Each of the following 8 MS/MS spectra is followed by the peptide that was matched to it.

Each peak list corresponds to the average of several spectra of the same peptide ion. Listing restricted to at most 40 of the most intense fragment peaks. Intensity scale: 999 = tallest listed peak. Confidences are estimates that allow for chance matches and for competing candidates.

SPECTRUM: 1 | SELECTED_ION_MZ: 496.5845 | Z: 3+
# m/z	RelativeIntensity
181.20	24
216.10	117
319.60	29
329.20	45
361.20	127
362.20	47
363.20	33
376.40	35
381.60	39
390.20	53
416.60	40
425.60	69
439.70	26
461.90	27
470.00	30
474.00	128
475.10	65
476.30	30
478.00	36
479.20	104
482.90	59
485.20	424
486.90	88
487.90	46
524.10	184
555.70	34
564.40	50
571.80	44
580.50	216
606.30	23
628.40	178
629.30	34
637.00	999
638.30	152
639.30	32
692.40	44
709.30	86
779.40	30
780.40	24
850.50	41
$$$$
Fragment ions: {"y2": 361.20, "y2(2+)": 181.20, "y4": 638.30, "y5": 709.30, "y9(2+)": 580.50, "y10(2+)": 637.00, "b2": 216.10, "b3": 329.20, "b7": 779.40, "b7(2+)": 390.20, "b8": 850.50, "b9(2+)": 482.90, "b10(2+)": 564.40, "b9-H2O(2+)": 474.00, "y8(2+) or y3": 524.10, "y4 M+1": 639.30}
Peptide call: SQLLHEAANYWR
Probability: 99%
Molecular formula: C67H98N20O19 | Bond coverage: 6 of 11 | Organism: Schizosaccharomyces pombe | Order not shown by the fragments: S1-Q2, L4-A7, W11-R12

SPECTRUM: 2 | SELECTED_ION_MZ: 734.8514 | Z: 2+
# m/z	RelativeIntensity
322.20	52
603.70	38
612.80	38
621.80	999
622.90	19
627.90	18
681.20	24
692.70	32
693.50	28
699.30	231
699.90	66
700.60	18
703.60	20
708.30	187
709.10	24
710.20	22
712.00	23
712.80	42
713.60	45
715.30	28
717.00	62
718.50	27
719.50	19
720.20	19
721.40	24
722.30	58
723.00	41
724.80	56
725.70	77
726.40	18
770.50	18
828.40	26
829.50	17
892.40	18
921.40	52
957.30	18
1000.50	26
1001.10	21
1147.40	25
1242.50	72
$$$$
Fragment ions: {"y2": 322.20, "y5": 699.30, "y6": 828.40, "y10": 1242.50, "y10(2+)": 621.80, "b10": 1147.40, "y5-H2O": 681.20, "y10-H2O(2+)": 612.80, "y6 M+1": 829.50}
Peptide call: LLPSTEEFDDFR
Probability: 90%
Molecular formula: C66H97N15O23 | Bond coverage: 4 of 11 | Organism: Schizosaccharomyces pombe | Order not shown by the fragments: P3-E6, F8-D10, F11-R12

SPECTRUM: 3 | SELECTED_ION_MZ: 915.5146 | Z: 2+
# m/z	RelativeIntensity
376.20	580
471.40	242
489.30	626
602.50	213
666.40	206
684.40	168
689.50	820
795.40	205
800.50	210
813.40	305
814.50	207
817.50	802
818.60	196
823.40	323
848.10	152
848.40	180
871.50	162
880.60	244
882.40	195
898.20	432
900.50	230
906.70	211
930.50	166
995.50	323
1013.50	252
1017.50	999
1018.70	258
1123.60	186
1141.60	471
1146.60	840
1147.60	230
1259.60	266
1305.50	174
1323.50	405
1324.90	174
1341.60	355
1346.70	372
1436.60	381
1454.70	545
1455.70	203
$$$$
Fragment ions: {"y3": 376.20, "y4": 489.30, "y5": 602.50, "y6": 689.50, "y7": 817.50, "y8": 930.50, "y9": 1017.50, "y10": 1146.60, "y11": 1259.60, "y12": 1346.70, "y15(2+)": 823.40, "b7": 684.40, "b8": 813.40, "b9": 900.50, "b10": 1013.50, "b11": 1141.60, "b13": 1341.60, "b14": 1454.70, "y4-H2O": 471.40, "y7-NH3": 800.50, "b7-H2O": 666.40, "b8-H2O": 795.40, "b9-H2O": 882.40, "b10-H2O": 995.50, "b11-H2O": 1123.60, "prec-H2O(2+)": 906.70, "b8 M+1": 814.50, "y7 M+1": 818.60, "y10 M+1": 1147.60, "b14 M+1": 1455.70}
Peptide call: LALGESLESIQSILTQK
Probability: 99%
Molecular formula: C80H140N20O28 | Bond coverage: 11 of 16 | Organism: Schizosaccharomyces pombe | Order not shown by the fragments: L1-A2, L3-E5, T15-K17

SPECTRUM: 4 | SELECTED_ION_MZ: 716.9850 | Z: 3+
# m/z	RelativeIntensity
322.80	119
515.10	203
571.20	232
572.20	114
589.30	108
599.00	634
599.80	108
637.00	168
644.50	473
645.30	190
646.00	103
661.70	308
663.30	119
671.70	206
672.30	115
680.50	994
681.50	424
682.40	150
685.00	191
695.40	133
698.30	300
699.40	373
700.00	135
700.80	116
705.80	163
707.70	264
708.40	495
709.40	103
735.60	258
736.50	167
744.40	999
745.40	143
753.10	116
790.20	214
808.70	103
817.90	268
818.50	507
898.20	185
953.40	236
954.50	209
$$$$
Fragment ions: {"y6": 644.50, "y12(2+)": 680.50, "y13(2+)": 744.40, "y14(2+)": 817.90, "y15(2+)": 898.20, "b4": 515.10, "b6": 790.20, "b12(2+)": 753.10, "y11(2+) or b9(2+)": 599.00, "y9 or b7": 953.40}
Peptide call: Q(-17.03)ENC(+57.02)FQYNEHTAPTTVAR
Probability: 90%
Molecular formula: C91H133N27O32S | Bond coverage: 5 of 17 | Organism: Schizosaccharomyces pombe | Order not shown by the fragments: Q1-N3, Y7-A12, P13-R18

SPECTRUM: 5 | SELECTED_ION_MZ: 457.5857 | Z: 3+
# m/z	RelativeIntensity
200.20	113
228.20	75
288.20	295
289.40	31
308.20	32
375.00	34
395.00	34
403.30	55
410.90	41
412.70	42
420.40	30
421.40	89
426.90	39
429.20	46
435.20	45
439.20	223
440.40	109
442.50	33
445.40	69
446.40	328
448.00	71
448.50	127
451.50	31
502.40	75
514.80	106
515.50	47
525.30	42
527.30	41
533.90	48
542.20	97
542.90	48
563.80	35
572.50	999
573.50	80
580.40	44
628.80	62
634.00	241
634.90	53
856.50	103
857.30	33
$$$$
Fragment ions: {"y2": 288.20, "y3": 403.30, "y4": 502.40, "y5(2+)": 308.20, "y8(2+)": 514.80, "y9(2+)": 572.50, "b2": 228.20, "b7(2+)": 435.20, "b9(2+)": 542.20, "b4-NH3": 439.20, "a2": 200.20}
Peptide call: NLDLHYLVDIR
Probability: 99%
Molecular formula: C62H99N17O18 | Bond coverage: 6 of 10 | Organism: Schizosaccharomyces pombe | Order not shown by the fragments: N1-L2, L4-Y6, I10-R11

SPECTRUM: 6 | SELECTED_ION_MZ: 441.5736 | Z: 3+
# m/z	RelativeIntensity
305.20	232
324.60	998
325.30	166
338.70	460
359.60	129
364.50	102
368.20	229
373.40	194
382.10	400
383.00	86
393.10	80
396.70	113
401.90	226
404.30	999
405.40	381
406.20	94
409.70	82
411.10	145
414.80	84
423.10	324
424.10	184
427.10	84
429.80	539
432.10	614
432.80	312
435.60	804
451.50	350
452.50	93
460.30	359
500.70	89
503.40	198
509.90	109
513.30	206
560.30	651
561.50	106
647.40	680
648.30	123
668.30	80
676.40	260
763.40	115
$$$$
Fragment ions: {"y3": 305.20, "y4": 404.30, "y5": 503.40, "y7": 647.40, "y7(2+)": 324.60, "b4": 513.30, "b5": 676.40, "b5(2+)": 338.70, "b6": 763.40, "b6(2+)": 382.10, "b8(2+)": 460.30, "b9(2+)": 509.90, "b6-H2O(2+)": 373.40, "b7-H2O(2+)": 401.90, "b10(2+) or y6": 560.30, "prec-H2O(3+)": 435.60, "y4 M+1": 405.40, "y7 M+1": 648.30}
Peptide call: LRNEYSGVVTGK
Probability: 99%
Molecular formula: C57H95N17O19 | Bond coverage: 6 of 11 | Organism: Schizosaccharomyces pombe | Order not shown by the fragments: L1-E4, T10-K12

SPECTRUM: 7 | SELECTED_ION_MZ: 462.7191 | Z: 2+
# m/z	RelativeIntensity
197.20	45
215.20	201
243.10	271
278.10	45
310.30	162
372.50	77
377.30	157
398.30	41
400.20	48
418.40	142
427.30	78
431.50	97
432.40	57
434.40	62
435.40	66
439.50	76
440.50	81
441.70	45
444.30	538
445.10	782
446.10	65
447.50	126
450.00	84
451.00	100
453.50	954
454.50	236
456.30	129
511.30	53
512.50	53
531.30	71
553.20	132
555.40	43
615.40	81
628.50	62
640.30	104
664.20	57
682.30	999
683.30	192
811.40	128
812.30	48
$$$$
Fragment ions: {"y2": 310.30, "y3": 439.50, "y4": 553.20, "y5": 682.30, "y6": 811.40, "b2": 243.10, "b5": 615.40, "a2": 215.20, "prec-H2O(2+)": 453.50, "y5 M+1": 683.30, "y6 M+1": 812.30}
Peptide call: LEENEYK
Probability: 98%
Molecular formula: C40H61N9O16 | Bond coverage: 5 of 6 | Organism: Schizosaccharomyces pombe | Order not shown by the fragments: Y6-K7

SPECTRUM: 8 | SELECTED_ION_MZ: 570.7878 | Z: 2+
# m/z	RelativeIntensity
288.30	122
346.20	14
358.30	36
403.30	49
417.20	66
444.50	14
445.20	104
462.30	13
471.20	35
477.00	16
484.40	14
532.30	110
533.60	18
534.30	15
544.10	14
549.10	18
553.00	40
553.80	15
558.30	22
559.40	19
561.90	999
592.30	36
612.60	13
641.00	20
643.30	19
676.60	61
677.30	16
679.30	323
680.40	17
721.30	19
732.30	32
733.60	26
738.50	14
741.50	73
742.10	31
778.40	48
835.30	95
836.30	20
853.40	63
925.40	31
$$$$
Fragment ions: {"y2": 288.30, "y3": 403.30, "y4": 532.30, "y5": 679.30, "y6": 778.40, "y7": 925.40, "b4": 462.30, "b7": 853.40, "b4-NH3": 445.20, "b5-NH3": 592.30, "b7-H2O": 835.30, "prec-H2O(2+)": 561.90, "y5 M+1": 680.40}
Peptide call: QSFVFEDIR
Probability: 99%
Molecular formula: C52H77N13O16 | Bond coverage: 6 of 8 | Organism: Schizosaccharomyces pombe | Order not shown by the fragments: Q1-S2, I8-R9

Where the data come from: The sample comes from Schizosaccharomyces pombe. The fragmentation method was CID. Fragment tolerance: 0.5 m/z.